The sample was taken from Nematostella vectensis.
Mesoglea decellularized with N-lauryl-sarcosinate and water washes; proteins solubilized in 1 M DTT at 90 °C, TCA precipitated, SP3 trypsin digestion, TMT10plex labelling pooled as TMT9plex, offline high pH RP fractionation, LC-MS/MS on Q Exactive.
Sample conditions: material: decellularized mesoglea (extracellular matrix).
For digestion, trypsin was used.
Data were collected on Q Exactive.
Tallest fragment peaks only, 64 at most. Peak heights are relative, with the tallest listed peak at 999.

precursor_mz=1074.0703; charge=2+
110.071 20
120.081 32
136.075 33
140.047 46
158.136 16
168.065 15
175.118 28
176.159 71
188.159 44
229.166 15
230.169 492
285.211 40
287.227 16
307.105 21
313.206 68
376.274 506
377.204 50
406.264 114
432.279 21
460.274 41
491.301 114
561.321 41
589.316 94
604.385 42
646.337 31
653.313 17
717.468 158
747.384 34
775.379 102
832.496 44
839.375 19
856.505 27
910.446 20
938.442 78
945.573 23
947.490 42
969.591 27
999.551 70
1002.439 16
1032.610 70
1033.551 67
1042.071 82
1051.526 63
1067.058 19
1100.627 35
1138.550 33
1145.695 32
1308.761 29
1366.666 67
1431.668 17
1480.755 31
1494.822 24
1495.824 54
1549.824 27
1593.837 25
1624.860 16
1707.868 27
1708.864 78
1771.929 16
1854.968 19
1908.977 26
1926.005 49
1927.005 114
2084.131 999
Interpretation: (+229.16)-M(+15.99)FEGEYLSLDLLDK(+229.16), 0.99
Mods: a TMT 6/10/11-plex tag on the N-terminus, oxidation on M1 and a TMT 6/10/11-plex tag on K14; Elemental formula: C92[13C]8H157N17[15N]2O30S; Calculated monoisotopic mass: 2146.1274 Da; Share of listed intensity explained: 49%; Bonds covered: 11 of 13; Source protein: protein-ribulosamine 3-kinase (NEMVEDRAFT_v1g166358, A7S4K9); Observed mass: 2146.126 Da; Order taken from the database: F2-E3, G4-E5
Annotation:
F immonium	120.081
Y immonium	136.075
whole tag	230.169
y1	376.274
b1	377.204
b2-CH4SO	460.274
y2	491.301
b3-CH4SO	589.316
y3	604.385
b4-CH4SO	646.337
b3	653.313
y4	717.468
b5-CH4SO	775.379
y5	832.496
b5	839.375
b6-CH4SO	938.442
y6	945.573
b6	1002.439
y7	1032.610
parent-CH4SO++	1042.071
b7-CH4SO	1051.526
y8	1145.695
y9	1308.761
b10-CH4SO	1366.666
y11	1494.822
b13-CH4SO	1707.868